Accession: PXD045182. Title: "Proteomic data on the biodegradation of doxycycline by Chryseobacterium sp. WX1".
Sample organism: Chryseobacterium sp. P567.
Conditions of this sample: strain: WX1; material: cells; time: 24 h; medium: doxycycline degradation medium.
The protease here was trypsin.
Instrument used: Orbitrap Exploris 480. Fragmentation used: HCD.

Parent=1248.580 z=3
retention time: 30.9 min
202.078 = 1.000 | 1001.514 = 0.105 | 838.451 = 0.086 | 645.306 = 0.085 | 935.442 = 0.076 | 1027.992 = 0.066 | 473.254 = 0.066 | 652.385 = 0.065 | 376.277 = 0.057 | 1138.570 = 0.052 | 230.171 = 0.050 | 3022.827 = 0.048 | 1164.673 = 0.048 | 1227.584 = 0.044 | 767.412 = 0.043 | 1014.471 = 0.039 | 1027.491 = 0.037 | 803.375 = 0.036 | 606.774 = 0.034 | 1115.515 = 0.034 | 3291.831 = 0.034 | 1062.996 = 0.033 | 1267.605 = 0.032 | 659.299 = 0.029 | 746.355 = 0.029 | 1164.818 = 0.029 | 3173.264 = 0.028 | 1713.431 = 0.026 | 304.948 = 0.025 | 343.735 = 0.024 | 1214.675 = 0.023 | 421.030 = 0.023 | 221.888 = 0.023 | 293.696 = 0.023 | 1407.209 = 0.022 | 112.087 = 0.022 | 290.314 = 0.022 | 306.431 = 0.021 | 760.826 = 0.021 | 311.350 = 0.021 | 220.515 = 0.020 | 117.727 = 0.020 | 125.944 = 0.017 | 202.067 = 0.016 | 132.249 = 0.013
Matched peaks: y6 at 1001.51, y5 at 838.45, b5 at 645.31, y13^2 at 935.44, y15^2 isotope at 1027.99, b3 at 473.25, y3 at 652.39, y1 at 376.28, y7 at 1138.57, whole tag at 230.17, y4 at 767.41, b9 at 1014.47, y15^2 at 1027.49, b7 at 803.38, b10 at 1115.52, y16^2 at 1063.00, y8 at 1267.61, internal PSPEFT at 659.30, b6 at 746.36
Putative peptide: [+229.1629]-AGN[+0.9840]GDTGPNTGGM[+15.9949]GSVAPSPEFTQEHYADFEK[+229.1629]
Certainty: highly likely, 95%
Close rivals: none close
PTMs: a TMT 6/10/11-plex tag on the N-terminus, deamidation on N3, oxidation on M13 and a TMT 6/10/11-plex tag on K32; Chemical formula: C155[13C]8H241N39[15N]2O58S; Calculated mass: 3742.7099 Da; Intensity explained: 38%; Backbone bonds with an ion: 16 of 31; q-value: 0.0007; Protein: Phosphoribosylamine--glycine ligase (purD, A0A0N0ZY82); Protein positions: 214-245; Measured neutral mass: 3742.718 Da; Order not shown by the fragments: A1-N3, G4-D5, P8-N9, G11-V16, P18-S19, P20-Q24, F30-E31